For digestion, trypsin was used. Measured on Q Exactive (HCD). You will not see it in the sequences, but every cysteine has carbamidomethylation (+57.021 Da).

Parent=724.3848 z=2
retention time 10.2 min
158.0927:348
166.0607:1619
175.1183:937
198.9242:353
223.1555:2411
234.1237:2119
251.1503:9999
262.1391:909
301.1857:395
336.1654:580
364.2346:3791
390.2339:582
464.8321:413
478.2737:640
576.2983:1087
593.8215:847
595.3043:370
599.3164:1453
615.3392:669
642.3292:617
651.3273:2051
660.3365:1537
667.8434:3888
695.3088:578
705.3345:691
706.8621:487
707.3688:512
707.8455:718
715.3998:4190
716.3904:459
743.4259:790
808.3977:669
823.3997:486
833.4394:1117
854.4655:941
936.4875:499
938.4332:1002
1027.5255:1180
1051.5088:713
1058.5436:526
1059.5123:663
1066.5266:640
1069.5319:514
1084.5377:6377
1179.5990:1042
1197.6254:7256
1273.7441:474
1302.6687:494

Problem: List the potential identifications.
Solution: LHIGGHKEGEKDK
Confidence: firm, 99%

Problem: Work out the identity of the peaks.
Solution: 223.16 is a2, 251.15 is b2, 262.14 is y2, 364.23 is b3, 390.23 is y3, 478.27 is b5, 576.30 is y5, 593.82 is b11^2, 599.32 is y11^2, 615.34 is b6, 642.33 is b12-H2O^2, 651.33 is b12^2, 667.84 is y12^2, 705.33 is y6, 743.43 is b7, 833.44 is y7, 854.47 is b8-H2O, 1027.53 is y9, 1058.54 is b10, 1066.53 is y10-H2O, 1084.54 is y10, 1179.60 is y11-H2O, 1197.63 is y11

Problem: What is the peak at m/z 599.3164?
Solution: The ion y11^2 accounts for m/z 599.3164: the last 11 residues (IGGHKEGEKDK), charge 2+.